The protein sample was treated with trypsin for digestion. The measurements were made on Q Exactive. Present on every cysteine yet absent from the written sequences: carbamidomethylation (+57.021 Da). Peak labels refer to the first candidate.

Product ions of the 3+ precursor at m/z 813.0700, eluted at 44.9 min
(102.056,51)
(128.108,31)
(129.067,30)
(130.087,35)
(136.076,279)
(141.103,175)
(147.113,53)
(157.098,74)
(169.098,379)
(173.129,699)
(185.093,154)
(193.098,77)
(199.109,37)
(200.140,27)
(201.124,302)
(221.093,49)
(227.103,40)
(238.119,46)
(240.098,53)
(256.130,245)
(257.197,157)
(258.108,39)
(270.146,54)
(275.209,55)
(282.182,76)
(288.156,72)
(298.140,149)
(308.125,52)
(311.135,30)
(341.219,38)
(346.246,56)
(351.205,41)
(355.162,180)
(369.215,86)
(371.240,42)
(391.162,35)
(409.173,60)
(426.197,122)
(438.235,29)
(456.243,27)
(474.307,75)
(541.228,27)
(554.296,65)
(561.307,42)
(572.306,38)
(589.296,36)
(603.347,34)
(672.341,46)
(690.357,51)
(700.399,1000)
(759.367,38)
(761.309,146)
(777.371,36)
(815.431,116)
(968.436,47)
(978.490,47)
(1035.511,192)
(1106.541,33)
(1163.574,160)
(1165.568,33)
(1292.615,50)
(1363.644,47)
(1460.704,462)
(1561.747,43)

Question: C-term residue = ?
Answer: K = lysine.

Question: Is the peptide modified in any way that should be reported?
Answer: None to report.

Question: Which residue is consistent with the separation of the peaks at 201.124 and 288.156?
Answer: The residue mass of serine (S) is 87.032, which matches the gap of 87.032.

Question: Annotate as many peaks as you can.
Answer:
y(1) +K 147.113
y(2) +K 275.209
y(3) +A 346.246
y(4) +Q 474.307
y(5) +E 603.347
y(6) +P 700.399
y(7) +D 815.431
y(8) +Y 978.490
y(9) +G 1035.511
y(10) +A 1106.541
y(11) +G 1163.574
y(12) +E 1292.615
y(13) +A 1363.644
y(14) +P 1460.704
y(15) +T 1561.747
b(2) +SI 201.124
b(3) +S 288.156
b(5) +PA 456.243
y(1)-NH3 130.087
y(2)-H2O 257.197
b(3)-H2O 270.146
b(5)-H2O 438.235
a(2) 173.129
int. GA 129.067
int. PA-CO 141.103
int. SP-CO 157.098
int. PA 169.098
int. SP 185.093
int. GY-CO 193.098
int. TP 199.109
int. AK 200.140
int. GY 221.093
int. PE 227.103
int. SPA-H2O 238.119
int. EQ-H2O 240.098
int. SPA 256.130
int. EQ 258.108
int. PAL 282.182
int. PAE 298.140
int. SGY 308.125
int. PEQ 355.162
int. ISPA 369.215
int. SGYT 409.173
int. PEQA 426.197
int. PEQAK 554.296
int. PALSGY 589.296
imm E 102.056
imm Y 136.076

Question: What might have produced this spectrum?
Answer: SISPALSGYTPAEGAGYDPEQAKK, probability 0.99

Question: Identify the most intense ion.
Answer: Ion: y(6). m/z: 700.399. Corresponds to the last 6 residues (PEQAKK), charge 1+.

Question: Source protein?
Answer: Peptide ABC transporter substrate-binding protein (FUT82_11305, A0AAE6IUE4, Treponema phagedenis), residues 335 to 358; number of other genes with the same peptide: 1.